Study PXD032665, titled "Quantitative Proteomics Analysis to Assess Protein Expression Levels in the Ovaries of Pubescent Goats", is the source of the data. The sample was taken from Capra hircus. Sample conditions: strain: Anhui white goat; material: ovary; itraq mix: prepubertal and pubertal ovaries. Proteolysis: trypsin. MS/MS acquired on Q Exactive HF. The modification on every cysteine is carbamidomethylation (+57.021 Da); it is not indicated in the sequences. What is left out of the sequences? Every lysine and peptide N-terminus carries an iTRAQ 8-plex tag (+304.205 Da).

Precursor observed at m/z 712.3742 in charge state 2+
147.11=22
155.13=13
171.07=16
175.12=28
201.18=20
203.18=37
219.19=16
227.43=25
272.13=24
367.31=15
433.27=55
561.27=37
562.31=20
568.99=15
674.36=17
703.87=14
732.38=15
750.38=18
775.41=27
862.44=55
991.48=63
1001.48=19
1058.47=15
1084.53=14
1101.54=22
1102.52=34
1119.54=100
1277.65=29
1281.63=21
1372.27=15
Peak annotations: {"175.12": "y1", "272.13": "y2-NH3", "433.27": "b1", "561.27": "y6", "562.31": "b2", "674.36": "y7", "703.87": "prec-NH3^2+", "732.38": "b4-H2O", "750.38": "b4", "775.41": "y8", "862.44": "y9", "991.48": "y10"}
Candidate sequences:
1. QESTLGGGTNR: confident, 99%
Modified residues: only the fixed ones
Chemical formula: C50[13C]7H98N19[15N]O22
Monoisotopic mass: 1422.7370 Da
Mass error: -2.2 ppm
Cleavages seen: 6 of 10
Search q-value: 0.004
Observed mass: 1422.734 Da
Order not shown by the fragments: G6-N10